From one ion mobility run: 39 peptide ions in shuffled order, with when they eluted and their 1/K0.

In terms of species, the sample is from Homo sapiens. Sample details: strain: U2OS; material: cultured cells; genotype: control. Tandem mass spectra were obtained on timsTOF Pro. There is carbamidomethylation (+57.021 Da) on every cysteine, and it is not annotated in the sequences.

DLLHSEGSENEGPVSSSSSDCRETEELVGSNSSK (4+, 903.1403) RT 17.4 min; 1/K0 = 1.100
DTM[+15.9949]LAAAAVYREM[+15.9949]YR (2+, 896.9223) RT 18.2 min; 1/K0 = 1.194
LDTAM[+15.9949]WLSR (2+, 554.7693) RT 18.4 min; 1/K0 = 0.870
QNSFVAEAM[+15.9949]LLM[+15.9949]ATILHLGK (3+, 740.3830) RT 40.1 min; 1/K0 = 0.991
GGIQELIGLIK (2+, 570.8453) RT 31.1 min; 1/K0 = 0.904
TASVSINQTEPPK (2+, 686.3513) RT 10.3 min; 1/K0 = 0.968
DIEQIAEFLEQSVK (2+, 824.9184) RT 38.4 min; 1/K0 = 1.121
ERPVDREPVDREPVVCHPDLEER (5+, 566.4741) RT 12.6 min; 1/K0 = 0.892
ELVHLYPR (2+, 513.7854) RT 14.1 min; 1/K0 = 0.927
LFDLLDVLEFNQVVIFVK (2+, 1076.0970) RT 46.9 min; 1/K0 = 1.265
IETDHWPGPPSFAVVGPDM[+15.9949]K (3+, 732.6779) RT 23.7 min; 1/K0 = 0.905
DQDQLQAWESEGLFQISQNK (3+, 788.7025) RT 29.3 min; 1/K0 = 1.025
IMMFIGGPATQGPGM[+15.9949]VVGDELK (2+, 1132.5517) RT 28.6 min; 1/K0 = 1.260
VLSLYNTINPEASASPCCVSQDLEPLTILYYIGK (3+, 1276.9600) RT 42.2 min; 1/K0 = 1.142
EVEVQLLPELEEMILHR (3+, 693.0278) RT 38.4 min; 1/K0 = 0.949
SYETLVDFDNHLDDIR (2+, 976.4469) RT 24.3 min; 1/K0 = 1.223
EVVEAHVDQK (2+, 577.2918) RT 3.9 min; 1/K0 = 0.925
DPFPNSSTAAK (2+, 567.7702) RT 8.6 min; 1/K0 = 0.887
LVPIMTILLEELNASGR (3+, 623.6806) RT 43.9 min; 1/K0 = 0.941
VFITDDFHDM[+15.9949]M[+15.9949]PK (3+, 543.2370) RT 17.2 min; 1/K0 = 0.861
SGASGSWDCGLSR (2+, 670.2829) RT 12.1 min; 1/K0 = 0.948
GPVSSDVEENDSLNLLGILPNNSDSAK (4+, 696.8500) RT 32.0 min; 1/K0 = 0.927
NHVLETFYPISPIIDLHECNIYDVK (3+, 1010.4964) RT 30.6 min; 1/K0 = 1.082
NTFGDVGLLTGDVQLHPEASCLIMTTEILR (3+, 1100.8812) RT 36.0 min; 1/K0 = 1.144
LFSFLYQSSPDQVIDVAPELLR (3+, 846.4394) RT 38.1 min; 1/K0 = 1.060
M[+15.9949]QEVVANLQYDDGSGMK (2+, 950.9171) RT 16.8 min; 1/K0 = 1.124
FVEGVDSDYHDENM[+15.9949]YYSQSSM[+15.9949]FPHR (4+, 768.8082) RT 17.4 min; 1/K0 = 0.984
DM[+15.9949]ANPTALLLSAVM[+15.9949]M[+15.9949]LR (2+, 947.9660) RT 39.9 min; 1/K0 = 1.154
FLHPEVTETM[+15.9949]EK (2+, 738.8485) RT 11.6 min; 1/K0 = 1.025
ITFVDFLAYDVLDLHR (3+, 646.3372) RT 40.1 min; 1/K0 = 0.911
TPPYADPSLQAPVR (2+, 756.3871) RT 17.5 min; 1/K0 = 1.007
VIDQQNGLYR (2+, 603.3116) RT 9.9 min; 1/K0 = 0.918
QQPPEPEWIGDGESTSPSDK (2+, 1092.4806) RT 17.4 min; 1/K0 = 1.194
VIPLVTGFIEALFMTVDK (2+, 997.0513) RT 47.1 min; 1/K0 = 1.194
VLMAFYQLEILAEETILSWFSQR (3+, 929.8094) RT 47.2 min; 1/K0 = 1.140
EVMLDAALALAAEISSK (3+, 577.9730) RT 39.5 min; 1/K0 = 0.908
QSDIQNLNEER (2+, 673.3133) RT 8.4 min; 1/K0 = 0.948
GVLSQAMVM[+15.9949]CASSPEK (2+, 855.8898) RT 16.8 min; 1/K0 = 1.099
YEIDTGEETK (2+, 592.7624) RT 8.5 min; 1/K0 = 0.893